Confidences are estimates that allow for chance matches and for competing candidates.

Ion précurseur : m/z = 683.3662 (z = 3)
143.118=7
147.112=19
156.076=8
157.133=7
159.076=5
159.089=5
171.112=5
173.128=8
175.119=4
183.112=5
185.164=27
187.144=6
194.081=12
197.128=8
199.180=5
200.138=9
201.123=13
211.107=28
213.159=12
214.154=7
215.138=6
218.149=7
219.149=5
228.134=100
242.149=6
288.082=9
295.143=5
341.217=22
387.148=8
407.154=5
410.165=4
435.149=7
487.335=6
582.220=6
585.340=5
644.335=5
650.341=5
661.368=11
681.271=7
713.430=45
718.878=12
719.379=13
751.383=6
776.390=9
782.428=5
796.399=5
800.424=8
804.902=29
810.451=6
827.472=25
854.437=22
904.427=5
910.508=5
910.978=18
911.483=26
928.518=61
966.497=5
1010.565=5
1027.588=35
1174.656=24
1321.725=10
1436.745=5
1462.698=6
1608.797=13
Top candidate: VQIVGDDFFVTNPERLAK
Certainty: tentative
Other possibilities: VQLVGDDFFVTNPERLAK - tentative
The sequence fits with Ile and with Leu.
Measured neutral mass: 2047.077 Da
Peak annotations (top candidate):
ion	m/z
y1	147.112
internal IV-CO	185.164
a2	200.138
y2-NH3	201.123
b2-NH3	211.107
internal IV	213.159
internal QI-CO	214.154
y2	218.149
b2	228.134
internal QI	242.149
internal GDD	288.082
internal FF	295.143
b3	341.217
internal VGDD	387.148
internal GDDF	435.149
y4	487.335
y17+++	650.341
y11++	661.368
y6	713.430
y12++	718.878
y12++ isotope	719.379
y13++	776.390
y14++	804.902
y7-NH3	810.451
y7	827.472
y15++	854.437
y8-H2O	910.508
y16++	910.978
y8-NH3	911.483
y8	928.518
y17-NH3++	966.497
y9-NH3	1010.565
y9	1027.588
y10	1174.656
y11	1321.725
y12	1436.745
y14	1608.797

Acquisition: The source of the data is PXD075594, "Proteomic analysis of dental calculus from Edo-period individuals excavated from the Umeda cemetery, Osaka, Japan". Calculus (<10 mg) decalcified with EDTA (Tryps-IN protocol); EDTA supernatant and washed pellet fractions digested with trypsin and Lys-C, C18 StageTip cleanup; LC-MS/MS on Orbitrap Q Exactive Plus. The sample: organism: Homo sapiens; material: dental calculus (archaeological). Protease for the digest: trypsin. Instrument and fragmentation method: Q Exactive Plus, HCD.